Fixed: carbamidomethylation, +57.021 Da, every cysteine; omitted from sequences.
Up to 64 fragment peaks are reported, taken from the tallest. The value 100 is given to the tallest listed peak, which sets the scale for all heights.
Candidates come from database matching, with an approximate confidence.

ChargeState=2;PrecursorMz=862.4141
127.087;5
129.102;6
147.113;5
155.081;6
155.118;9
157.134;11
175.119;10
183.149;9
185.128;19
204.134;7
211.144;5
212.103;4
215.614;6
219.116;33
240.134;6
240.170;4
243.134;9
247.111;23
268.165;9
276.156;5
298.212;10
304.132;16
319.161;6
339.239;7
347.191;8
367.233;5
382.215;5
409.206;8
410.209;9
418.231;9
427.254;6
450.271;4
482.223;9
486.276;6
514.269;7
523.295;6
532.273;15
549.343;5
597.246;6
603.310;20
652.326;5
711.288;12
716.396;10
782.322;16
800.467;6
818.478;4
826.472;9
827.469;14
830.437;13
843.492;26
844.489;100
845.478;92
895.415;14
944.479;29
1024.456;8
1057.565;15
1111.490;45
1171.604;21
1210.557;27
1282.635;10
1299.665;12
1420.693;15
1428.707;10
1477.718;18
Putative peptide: M(ox)VGPIVSELANDYDGK (high, 99%)
Mods: oxidation on M1
Chemical formula: C74H118N18O27S
Monoisotopic mass: 1722.8135 Da
Precursor error: +0.1 ppm
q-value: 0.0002
Source protein: Thioredoxin (trx, D8DVT8)
Position in protein: 34-49
Protein's organism: Segatella baroniae
Measured neutral mass: 1722.814 Da
Residues whose order the peaks leave open: M1-V2, P4-I5, L9-A10
Annotated peaks: 129.102 y1-H2O | 147.113 y1 | 204.134 y2 | 219.116 a2 | 240.134 b3-CH4SO | 247.111 b2 | 268.165 int GPI | 304.132 b3 | 319.161 y3 | 367.233 int VGPI | 450.271 b5-CH4SO | 482.223 y4 | 486.276 a5 | 514.269 b5 | 549.343 b6-CH4SO | 597.246 y5 | 711.288 y6 | 895.415 y8 | 1024.456 y9 | 1111.490 y10 | 1210.557 y11 | 1420.693 y13 | 1477.718 y14

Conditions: The sample was sourced from Segatella baroniae B14. Conditions of this sample: strain: B14; material: cells; medium: M2-B. The protease here was trypsin. The spectra come from Q Exactive HF, and fragmentation was by HCD.